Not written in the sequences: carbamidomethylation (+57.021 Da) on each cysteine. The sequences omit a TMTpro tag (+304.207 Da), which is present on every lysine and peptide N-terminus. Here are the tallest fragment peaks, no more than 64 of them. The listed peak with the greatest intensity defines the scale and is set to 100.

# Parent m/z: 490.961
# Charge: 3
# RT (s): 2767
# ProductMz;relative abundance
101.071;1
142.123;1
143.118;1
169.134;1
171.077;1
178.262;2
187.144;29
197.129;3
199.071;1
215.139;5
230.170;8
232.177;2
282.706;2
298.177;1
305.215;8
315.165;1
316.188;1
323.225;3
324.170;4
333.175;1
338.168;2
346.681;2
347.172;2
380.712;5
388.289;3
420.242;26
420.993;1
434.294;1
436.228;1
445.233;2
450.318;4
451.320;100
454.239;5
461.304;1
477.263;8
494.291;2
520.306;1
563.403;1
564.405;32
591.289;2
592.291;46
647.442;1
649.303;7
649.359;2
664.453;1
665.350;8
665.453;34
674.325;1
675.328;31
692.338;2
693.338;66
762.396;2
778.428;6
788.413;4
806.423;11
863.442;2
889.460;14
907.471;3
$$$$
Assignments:
- 451.320: y1 +K
- 564.405: y2 +I
- 282.706: y2^2
- 665.453: y3 +T
- 420.242: b1 +N(deam)
- 477.263: b2 +G
- 592.291: b3 +D
- 693.338: b4 +T
- 806.423: b5 +I
- 907.471: b6 +T
- 434.294: y1-NH3
- 647.442: y3-H2O
- 675.328: b4-H2O
- 788.413: b5-H2O
- 889.460: b6-H2O
- 778.428: a5
- 187.144: TI-CO internal
- 197.129: TI-H2O internal
- 215.139: TI internal
- 298.177: TIT-H2O internal
- 316.188: TIT internal
- 305.215: tag ion
Best hit: N(deam)GDTITIK (prob. 99%)
Mods: deamidation on N1
Monoisotopic mass: 1469.8587 Da
Source protein: Fatty acid-binding protein, heart (Fabp3, P11404)
Position in protein: 46-53
Residues the ladder does not order: none

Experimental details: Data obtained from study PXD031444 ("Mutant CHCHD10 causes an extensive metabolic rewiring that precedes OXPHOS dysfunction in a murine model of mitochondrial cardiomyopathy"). The sample was sourced from Mus musculus. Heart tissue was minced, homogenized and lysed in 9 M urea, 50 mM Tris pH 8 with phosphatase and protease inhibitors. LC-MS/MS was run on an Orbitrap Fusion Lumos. Sample conditions: material: heart. The sample was digested using trypsin. Mass spectrometer: Orbitrap Fusion Lumos. Fragmentation method: HCD.